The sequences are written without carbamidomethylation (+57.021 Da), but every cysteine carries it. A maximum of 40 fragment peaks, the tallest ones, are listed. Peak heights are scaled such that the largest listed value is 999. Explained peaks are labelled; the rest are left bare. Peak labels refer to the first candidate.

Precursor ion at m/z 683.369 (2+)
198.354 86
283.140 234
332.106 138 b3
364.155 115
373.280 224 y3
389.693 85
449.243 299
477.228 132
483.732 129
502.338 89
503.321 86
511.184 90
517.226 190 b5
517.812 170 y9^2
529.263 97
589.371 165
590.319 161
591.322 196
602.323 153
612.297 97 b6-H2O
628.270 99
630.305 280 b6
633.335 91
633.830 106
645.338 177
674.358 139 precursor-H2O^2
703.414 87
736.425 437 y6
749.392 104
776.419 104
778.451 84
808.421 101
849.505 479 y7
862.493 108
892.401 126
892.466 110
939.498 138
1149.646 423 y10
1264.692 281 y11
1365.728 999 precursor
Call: TDDGKLFSQ(deam)LIK [0.95]
PTMs: deamidation on Q9
Molecular formula: C61H100N14O21
Matched intensity: 52%
Bonds covered: 6 of 11
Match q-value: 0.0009

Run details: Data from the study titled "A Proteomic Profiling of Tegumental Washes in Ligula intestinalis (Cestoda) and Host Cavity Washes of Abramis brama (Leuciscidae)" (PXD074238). Conditions of this sample: extract: PBS wash with protease inhibitors. The protein sample was treated with trypsin for digestion. Note that the instrument was timsTOF Pro.